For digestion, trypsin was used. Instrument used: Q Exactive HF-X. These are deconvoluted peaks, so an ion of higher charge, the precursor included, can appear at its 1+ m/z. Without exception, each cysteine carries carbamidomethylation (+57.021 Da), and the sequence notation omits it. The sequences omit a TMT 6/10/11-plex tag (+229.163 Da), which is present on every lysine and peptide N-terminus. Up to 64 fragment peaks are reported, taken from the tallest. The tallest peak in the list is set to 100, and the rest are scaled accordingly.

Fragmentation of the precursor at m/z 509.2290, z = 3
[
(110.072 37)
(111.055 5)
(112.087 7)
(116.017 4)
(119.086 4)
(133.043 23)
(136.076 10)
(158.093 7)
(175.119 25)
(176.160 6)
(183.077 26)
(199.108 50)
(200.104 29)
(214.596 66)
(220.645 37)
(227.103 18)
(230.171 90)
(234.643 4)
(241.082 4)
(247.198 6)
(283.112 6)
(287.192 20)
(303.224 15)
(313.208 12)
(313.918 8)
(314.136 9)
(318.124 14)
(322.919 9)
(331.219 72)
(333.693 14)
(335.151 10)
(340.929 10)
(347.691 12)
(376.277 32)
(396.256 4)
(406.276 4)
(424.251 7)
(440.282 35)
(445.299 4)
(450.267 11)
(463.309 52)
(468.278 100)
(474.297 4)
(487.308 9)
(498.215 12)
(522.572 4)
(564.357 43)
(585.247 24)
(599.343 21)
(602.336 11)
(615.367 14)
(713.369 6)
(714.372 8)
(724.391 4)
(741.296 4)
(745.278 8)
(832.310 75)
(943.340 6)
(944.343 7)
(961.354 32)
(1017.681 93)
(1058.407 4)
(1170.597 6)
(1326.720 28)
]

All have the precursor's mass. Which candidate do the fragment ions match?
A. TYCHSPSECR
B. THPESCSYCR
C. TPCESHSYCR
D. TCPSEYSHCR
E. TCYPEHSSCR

Answer: B, THPESCSYCR.

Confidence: almost certain, 99%
Peak identities: 110.072: imm H; 112.087: imm R-NH3; 133.043: imm C(cam); 136.076: imm Y; 158.093: y1-NH3; 175.119: y1; 230.171: tag ion; 234.643: b2++; 303.224: a1; 314.136: int(PES); 318.124: y2-NH3; 331.219: b1; 335.151: y2; 347.691: b4++; 440.282: a2; 450.267: b2-H2O; 468.278: b2; 498.215: y3; 585.247: y4; 745.278: y5; 832.310: y6; 943.340: y7-H2O; 961.354: y7; 1058.407: y8